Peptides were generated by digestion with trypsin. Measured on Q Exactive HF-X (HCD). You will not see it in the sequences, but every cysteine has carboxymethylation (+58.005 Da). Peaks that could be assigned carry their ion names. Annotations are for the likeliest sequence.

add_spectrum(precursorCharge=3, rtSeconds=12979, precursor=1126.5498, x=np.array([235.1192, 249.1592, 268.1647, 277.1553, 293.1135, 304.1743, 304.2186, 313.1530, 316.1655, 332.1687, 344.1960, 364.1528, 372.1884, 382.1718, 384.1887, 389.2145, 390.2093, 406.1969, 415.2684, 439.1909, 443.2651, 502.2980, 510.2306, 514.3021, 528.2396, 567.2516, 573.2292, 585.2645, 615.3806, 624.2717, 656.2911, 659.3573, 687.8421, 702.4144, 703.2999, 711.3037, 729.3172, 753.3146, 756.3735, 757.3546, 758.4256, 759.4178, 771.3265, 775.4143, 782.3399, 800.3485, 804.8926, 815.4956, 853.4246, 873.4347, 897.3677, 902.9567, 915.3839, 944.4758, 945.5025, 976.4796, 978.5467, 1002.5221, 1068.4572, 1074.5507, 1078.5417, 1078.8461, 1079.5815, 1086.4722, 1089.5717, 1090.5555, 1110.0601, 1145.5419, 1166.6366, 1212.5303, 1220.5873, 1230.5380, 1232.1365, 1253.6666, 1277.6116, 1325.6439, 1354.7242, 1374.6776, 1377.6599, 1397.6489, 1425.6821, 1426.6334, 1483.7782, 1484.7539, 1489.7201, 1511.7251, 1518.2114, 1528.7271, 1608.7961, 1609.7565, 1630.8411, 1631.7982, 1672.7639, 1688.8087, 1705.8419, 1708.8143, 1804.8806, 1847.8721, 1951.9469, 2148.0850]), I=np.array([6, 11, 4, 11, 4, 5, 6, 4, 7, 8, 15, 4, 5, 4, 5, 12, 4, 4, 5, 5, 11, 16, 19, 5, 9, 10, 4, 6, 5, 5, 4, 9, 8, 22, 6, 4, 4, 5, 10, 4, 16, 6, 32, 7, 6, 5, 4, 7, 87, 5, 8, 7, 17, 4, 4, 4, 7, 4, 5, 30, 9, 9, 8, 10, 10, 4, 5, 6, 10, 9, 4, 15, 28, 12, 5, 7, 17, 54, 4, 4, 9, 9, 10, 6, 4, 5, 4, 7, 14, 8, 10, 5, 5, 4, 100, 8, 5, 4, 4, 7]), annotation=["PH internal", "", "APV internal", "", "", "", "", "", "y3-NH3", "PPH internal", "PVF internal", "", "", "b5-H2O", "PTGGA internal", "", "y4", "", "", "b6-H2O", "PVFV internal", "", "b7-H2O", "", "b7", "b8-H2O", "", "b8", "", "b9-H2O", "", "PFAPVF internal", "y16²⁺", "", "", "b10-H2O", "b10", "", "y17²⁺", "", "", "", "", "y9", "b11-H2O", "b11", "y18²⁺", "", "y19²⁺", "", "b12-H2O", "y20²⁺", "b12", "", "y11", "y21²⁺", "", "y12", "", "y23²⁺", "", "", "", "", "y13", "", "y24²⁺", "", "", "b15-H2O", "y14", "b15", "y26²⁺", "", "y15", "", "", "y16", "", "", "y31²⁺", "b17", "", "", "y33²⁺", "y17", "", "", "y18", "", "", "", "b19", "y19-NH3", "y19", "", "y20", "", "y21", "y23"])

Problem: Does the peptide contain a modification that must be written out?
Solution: No modifications to list.

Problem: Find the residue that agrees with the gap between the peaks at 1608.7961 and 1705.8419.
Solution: The two peaks differ by 97.0458; this matches proline (P), residue mass 97.0528.

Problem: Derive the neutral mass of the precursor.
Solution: The calculation (m/z − 1.00728) × 3 returns 3376.628 Da.

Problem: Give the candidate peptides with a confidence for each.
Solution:
* GSPTGGAGGSADPFAPVFVPPHPGMSGGLGGALSGASR (confidence 99%)

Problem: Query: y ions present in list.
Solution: y4, y9, y11, y12, y13, y14, y15, y16, y17, y18, y19, y20, y21, y23, y24, y26, y31 and y33.

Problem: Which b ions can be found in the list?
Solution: b7, b8, b10, b11, b12, b15, b17 and b19.

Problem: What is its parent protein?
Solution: SH3 and multiple ankyrin repeat domains protein 1 (SHANK1, A0A2R8M8N6, Callithrix jacchus), residues 2045 to 2082.

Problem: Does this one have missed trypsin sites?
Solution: The peptide contains none.